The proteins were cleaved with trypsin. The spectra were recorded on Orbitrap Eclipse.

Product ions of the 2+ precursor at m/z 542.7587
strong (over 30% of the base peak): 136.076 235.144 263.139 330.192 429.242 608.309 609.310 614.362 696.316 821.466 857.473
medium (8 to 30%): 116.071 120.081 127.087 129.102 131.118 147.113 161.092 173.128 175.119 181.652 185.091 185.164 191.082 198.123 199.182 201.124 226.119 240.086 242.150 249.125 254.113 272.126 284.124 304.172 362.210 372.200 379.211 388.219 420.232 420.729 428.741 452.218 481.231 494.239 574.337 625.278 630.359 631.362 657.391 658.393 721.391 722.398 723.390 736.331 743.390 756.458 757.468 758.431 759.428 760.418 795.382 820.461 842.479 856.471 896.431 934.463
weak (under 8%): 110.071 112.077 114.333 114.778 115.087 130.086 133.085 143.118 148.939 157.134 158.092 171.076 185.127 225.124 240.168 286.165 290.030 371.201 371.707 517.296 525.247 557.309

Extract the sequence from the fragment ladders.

The 2+ precursor ion, m/z 542.7587, has neutral mass 1083.503 Da.

Stepping through the y ions from the C-terminus, beginning from water plus a proton (19.018):
y1 175.119: +156.101 = R
y3 379.211: +204.092 = a mass that would fit F + G
y4 494.239: +115.028 = D
y5 625.278: +131.039 = M
y6 696.316: +71.038 = A
y7 795.382: +99.066 = V
y8 896.431: +101.049 = T
Gap between the last y ion and the whole peptide (MH+): 188.08 = a mass that would fit G + M, or S + T

That gives [gap 188.08]TVAMD[gap 204.092]R; these steps do not settle the rest.

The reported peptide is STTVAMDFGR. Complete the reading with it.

188.08 Da is ST, whose residues add up to 188.080.
204.092 Da is FG, whose residues add up to 204.090.
Total: 1083.502 Da calculated, 1083.503 Da from the precursor.

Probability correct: 99%
Annotated peaks:
696.316 y6
379.211 y3
120.081 imm. F
175.119 y1
896.431 y8
795.382 y7
625.278 y5
272.126 b3-H2O
494.239 y4
161.092 a2
158.092 y1-NH3
171.076 b2-H2O
Probable co-eluting peptide: VYVIGVGM[+15.9949]TK, 2+, precursor 541.80. Ions: y1 147.113, b2 263.139, b3 362.210, y4 452.218, y6 608.309, y7 721.391, y8 820.461